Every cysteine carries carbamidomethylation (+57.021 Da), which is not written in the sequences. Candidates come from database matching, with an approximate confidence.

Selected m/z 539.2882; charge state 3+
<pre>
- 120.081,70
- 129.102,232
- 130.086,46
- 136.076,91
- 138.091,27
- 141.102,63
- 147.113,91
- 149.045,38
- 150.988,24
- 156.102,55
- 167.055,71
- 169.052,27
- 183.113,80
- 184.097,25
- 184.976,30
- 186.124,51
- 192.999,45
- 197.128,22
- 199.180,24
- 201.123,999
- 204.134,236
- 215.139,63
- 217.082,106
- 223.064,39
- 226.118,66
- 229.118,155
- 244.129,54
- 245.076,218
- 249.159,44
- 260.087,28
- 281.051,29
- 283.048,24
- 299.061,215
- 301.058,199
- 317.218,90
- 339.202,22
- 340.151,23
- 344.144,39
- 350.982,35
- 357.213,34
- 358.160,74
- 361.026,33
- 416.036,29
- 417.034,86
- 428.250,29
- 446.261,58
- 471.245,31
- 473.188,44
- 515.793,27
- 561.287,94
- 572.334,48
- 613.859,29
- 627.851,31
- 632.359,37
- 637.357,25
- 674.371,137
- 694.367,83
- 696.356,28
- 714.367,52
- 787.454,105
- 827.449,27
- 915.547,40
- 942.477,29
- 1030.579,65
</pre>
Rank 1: DLDEIDKILDEIGK
Estimated probability: 99%
Monoisotopic mass: 1614.8352 Da
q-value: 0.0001
Source protein: Oligopeptidase F (pepF, C7G7P1)
Location: 32-45
Precursor neutral mass: 1614.843 Da
Order not shown by the fragments: D1-L2
Fragment ions:
129.10 y1-H2O
130.09 y1-NH3
147.11 y1
186.12 y2-H2O
201.12 a2
204.13 y2
217.08 internal DE-CO
229.12 b2
244.13 internal DK
245.08 internal DE
317.22 y3
340.15 internal LDE-H2O
344.14 b3
357.21 internal IDK
358.16 internal LDE
428.25 y4-H2O
446.26 y4
471.25 internal LDEI
473.19 b4
515.79 y9++
561.29 y5
572.33 y10++
627.85 y11-H2O++
674.37 y6
694.37 y12++
787.45 y7
915.55 y8
942.48 b8
1030.58 y9

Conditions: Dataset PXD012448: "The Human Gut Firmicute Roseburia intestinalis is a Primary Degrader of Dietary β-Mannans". The analysed material came from Roseburia intestinalis L1-82. Sample conditions: strain: L1-82; genome: PRJNA30005; medium: YCFA with 0.5% glucose; time: mid-exponential phase. enzyme=trypsin. Precursors were fragmented using HCD; instrument: Q Exactive.